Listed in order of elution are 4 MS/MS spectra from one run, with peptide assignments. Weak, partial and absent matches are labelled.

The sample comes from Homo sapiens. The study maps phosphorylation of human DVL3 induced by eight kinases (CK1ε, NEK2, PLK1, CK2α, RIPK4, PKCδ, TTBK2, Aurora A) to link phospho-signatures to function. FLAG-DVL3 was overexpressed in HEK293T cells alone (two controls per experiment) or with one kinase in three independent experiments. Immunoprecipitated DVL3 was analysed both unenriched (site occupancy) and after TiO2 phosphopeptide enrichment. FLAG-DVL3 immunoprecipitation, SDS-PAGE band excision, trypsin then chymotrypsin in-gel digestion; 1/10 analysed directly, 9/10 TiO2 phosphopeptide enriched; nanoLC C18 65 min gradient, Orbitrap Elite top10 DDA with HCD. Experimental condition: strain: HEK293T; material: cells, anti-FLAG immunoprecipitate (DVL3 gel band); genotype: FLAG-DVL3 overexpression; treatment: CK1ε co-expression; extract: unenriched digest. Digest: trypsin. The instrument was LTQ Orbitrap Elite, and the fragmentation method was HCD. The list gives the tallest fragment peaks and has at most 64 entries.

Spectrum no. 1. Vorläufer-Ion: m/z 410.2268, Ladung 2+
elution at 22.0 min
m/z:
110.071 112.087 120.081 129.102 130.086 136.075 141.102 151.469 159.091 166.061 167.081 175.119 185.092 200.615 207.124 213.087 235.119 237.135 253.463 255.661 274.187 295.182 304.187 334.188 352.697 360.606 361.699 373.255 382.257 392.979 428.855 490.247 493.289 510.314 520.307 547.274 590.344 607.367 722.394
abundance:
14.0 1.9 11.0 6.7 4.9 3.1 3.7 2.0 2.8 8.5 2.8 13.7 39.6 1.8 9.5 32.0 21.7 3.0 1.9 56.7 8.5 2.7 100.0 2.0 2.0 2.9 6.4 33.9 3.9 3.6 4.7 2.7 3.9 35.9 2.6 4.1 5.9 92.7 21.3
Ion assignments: 175.12: y1 +R, 274.19: y2 +V, 373.26: y3 +V, 510.31: y4 +H, 255.66: y4(2+), 607.37: y5 +P, 304.19: y5(2+), 722.39: y6 +D, 361.70: y6(2+), 213.09: b2 +PD, 493.29: y4-NH3, 590.34: y5-NH3, 352.70: y6-H2O(2+), 185.09: a2, 207.12: internal-PH-CO, 235.12: internal-PH, 237.14: internal-HV, 334.19: internal-PHV, 110.07: Imm-H, 112.09: Imm-R-NH3
ID: PDPHVVR (confident)
Calculated mass: 818.4399 Da
Explained intensity: 87%
Neutral mass: 818.439 Da
Termini: one end was not made by the enzyme

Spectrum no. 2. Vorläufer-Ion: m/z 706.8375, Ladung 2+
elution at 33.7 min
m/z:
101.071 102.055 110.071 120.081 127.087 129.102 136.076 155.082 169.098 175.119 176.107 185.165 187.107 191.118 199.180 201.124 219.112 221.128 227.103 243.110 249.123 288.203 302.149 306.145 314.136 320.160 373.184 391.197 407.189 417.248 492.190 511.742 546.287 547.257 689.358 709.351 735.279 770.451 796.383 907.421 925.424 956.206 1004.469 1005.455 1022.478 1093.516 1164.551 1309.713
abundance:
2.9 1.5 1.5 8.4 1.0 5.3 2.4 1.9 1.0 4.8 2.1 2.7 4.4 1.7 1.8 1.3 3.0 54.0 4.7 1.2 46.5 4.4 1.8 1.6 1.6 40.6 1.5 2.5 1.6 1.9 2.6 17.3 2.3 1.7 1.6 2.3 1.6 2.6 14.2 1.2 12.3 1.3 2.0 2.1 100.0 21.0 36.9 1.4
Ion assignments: 175.12: y1 +R, 288.20: y2 +L, 417.25: y3 +E, 546.29: y4 +E, 709.35: y5 +Y, 796.38: y6 +S, 925.42: y7 +E, 1022.48: y8 +P, 511.74: y8(2+), 1093.52: y9 +A, 547.26: y9(2+), 1164.55: y10 +A, 249.12: b2 +TF, 320.16: b3 +A, 391.20: b4 +A, 907.42: y7-H2O, 1004.47: y8-H2O, 1005.46: y8-NH3, 302.15: b3-H2O, 373.18: b4-H2O, 221.13: a2, 169.10: internal-AP, 191.12: internal-FA-CO, 219.11: internal-FA, 227.10: internal-PE, 314.14: internal-PES, 735.28: internal-PESYEE, 102.06: Imm-E, 120.08: Imm-F, 136.08: Imm-Y
ID: TFAAPESYEELR (confident)
Calculated mass: 1411.6620 Da
Explained intensity: 91%
Neutral mass: 1411.660 Da
Termini: one end was not made by the enzyme

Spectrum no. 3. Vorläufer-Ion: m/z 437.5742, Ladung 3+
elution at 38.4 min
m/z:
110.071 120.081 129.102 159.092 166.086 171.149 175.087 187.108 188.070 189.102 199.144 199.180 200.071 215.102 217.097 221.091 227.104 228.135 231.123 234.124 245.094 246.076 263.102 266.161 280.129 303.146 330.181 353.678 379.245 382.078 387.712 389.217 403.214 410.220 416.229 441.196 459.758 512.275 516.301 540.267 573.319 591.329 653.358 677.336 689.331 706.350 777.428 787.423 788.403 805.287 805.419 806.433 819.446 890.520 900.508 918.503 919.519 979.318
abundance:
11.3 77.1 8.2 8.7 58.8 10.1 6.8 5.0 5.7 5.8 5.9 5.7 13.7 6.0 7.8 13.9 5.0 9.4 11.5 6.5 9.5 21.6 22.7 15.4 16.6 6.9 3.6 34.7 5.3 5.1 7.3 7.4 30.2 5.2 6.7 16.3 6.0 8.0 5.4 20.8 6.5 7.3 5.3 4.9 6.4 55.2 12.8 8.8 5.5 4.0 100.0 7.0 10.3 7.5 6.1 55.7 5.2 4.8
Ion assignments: 166.09: y1 +F, 280.13: y2 +N, 266.16: b2 +KH, 591.33: b5 +PEV, 706.35: b6 +D, 353.68: b6(2+), 805.42: b7 +V, 403.21: b7(2+), 918.50: b8 +L, 459.76: b8(2+), 516.30: b9(2+) +I, 573.32: b10(2+) +N, 263.10: y2-NH3, 689.33: b6-NH3, 777.43: a7, 187.11: internal-VD-CO, 215.10: internal-VD, 227.10: internal-PE, 228.14: internal-IN, 441.20: internal-PEVD, 540.27: internal-PEVDV, 110.07: Imm-H, 120.08: Imm-F
ID: KHPEVDVLINF (confident)
Calculated mass: 1309.7030 Da
Explained intensity: 69%
Neutral mass: 1309.701 Da
Termini: one end was not made by the enzyme

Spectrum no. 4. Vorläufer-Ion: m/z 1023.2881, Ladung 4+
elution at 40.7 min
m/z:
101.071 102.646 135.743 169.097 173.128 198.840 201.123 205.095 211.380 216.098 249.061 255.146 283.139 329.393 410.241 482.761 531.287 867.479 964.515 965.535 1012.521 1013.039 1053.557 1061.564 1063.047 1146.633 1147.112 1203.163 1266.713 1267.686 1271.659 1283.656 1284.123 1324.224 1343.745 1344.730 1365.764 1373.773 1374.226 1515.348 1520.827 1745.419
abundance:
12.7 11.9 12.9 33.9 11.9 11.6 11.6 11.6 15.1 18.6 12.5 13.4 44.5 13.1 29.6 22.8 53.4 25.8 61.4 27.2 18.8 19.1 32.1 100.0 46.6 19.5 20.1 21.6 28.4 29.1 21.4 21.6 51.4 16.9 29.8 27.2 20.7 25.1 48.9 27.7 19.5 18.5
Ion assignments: 964.52: y9, 482.76: y9(2+), 1061.56: y10 +P, 531.29: y10(2+), 1520.83: b13, 1012.52: b18(2+), 1745.42: y33-H2O(2+), 283.14: internal-PAN, 410.24: internal-PALQ, 101.07: Imm-Q
ID: IRKPSLLYEGFESPTM[+15.9949]ASVPALQLTPANPPPPEVSNPK isolated at M+1 (possible)
Neutral mass: 4089.123 Da (M+1 peak)